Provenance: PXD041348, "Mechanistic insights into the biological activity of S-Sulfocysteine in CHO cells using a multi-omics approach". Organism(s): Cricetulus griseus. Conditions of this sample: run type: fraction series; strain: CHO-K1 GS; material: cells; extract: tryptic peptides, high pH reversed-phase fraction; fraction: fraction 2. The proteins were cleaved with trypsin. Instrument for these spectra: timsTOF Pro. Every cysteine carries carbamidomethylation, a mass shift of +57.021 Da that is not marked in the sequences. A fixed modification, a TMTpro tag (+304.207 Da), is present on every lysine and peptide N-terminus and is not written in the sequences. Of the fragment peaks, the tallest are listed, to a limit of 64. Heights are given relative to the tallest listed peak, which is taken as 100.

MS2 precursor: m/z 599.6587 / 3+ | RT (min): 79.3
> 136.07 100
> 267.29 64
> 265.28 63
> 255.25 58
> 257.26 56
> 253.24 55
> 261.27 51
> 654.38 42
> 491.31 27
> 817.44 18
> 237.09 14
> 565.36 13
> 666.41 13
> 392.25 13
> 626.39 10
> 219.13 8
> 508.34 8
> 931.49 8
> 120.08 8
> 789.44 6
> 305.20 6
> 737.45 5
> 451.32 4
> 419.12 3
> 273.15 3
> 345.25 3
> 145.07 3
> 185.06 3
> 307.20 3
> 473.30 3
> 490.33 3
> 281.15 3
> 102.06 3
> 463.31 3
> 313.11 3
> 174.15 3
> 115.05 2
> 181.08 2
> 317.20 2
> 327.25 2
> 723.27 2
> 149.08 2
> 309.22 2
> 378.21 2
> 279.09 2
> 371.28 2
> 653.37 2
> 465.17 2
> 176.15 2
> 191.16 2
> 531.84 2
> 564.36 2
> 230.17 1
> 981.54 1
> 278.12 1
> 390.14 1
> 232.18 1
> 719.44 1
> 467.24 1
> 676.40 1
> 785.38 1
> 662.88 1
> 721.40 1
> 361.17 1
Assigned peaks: y1 451.32, y2 508.34, y3 565.36, y4 666.41, y5 737.45, b1 392.25, b2 491.31, b3 654.38, b4 817.44, b5 931.49, y2-H2O 490.33, y5-H2O 719.44, b2-H2O 473.30, a2 463.31, a3 626.39, a4 789.44, immonium E 102.06, immonium Y 136.07
Interpretation: SVYYNEATGGK
Estimated probability: 99%
Other contenders: none close
Modifications: only the fixed ones
Precursor error: -3.3 ppm
Bonds covered: 10 of 10
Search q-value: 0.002
From protein: Tubulin beta-5 chain (TUBB5, P69893)
Location: 48-58
Organism: Cricetulus griseus
Precursor neutral mass: 1795.954 Da
Residues whose order the peaks leave open: none